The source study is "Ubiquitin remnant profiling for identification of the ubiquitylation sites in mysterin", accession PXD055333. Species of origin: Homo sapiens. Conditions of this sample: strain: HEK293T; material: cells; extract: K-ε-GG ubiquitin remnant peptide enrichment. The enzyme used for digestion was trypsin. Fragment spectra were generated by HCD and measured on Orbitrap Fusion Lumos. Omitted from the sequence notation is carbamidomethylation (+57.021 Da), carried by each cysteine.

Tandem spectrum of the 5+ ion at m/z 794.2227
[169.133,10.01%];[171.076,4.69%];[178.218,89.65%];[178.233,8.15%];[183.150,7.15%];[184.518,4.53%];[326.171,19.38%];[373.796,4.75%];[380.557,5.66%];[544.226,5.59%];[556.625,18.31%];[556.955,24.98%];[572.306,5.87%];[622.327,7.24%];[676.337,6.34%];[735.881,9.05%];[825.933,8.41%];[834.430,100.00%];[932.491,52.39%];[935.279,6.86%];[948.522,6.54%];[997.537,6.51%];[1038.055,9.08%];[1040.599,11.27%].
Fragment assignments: 171.076 [b2-H2O]; 326.171 [internal PLD]; 544.226 [b5]; 556.625 [y13+++]; 556.955 [y13+++ M+1]; 572.306 [internal K[GG]SEL]; 834.430 [y13++]; 932.491 [y15++]; 1040.599 [y7]
Top candidate: STEPELIQVK[GG]SELPLDPLPVPTEEGNPLLK[GG]HYR
Est. probability: 30%
Other contenders: n/a
Neutral mass: 3966.077 Da